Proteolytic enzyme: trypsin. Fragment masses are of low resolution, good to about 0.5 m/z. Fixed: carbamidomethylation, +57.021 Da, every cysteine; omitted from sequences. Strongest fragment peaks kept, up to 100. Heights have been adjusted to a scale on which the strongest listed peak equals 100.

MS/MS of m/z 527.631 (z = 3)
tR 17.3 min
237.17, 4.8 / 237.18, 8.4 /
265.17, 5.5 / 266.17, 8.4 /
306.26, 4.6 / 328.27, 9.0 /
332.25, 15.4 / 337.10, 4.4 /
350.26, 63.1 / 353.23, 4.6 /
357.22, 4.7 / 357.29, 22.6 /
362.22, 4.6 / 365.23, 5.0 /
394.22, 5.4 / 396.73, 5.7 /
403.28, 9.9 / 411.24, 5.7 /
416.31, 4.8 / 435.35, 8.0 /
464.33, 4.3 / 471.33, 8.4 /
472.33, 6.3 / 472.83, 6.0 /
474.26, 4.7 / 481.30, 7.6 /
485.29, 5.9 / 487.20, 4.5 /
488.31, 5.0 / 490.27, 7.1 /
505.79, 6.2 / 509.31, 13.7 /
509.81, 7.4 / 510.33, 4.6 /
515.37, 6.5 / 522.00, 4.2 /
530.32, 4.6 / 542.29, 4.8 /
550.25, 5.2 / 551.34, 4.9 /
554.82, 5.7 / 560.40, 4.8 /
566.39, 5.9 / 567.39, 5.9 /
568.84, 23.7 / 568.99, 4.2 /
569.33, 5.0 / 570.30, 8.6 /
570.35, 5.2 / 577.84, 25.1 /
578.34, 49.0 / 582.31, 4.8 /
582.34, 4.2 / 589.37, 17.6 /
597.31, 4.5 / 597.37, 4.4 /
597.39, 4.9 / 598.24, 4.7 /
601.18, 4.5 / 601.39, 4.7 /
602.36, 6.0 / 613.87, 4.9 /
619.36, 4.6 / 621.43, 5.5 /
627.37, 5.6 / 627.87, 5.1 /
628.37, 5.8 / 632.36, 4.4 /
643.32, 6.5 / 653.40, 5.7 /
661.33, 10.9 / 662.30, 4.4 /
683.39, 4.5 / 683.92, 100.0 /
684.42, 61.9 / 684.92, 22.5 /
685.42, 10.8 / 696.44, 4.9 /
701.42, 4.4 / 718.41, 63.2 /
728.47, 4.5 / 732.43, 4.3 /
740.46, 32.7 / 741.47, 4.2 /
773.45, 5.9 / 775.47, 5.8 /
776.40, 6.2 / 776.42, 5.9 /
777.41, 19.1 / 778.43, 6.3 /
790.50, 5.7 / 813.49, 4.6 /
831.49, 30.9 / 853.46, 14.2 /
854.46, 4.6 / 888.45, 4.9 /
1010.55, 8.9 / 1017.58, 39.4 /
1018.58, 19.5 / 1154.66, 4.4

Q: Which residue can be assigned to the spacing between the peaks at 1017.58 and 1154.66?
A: The interval measures 137.08 and matches histidine (H), residue mass 137.06.

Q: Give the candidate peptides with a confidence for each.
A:
* TLLVHPFTNSNPLK	0.99

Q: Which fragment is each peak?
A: 328.27 [b3], 357.29 [y3], 471.33 [y4], 509.31 [y9++], 568.84 [y10-H2O++], 577.84 [y10++], 661.33 [b6 or b12++], 683.92 [y12++], 740.46 [y13++], 773.45 [y7], 1017.58 [y9], 1018.58 [y9 isotope], 1154.66 [y10]

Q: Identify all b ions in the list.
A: b3.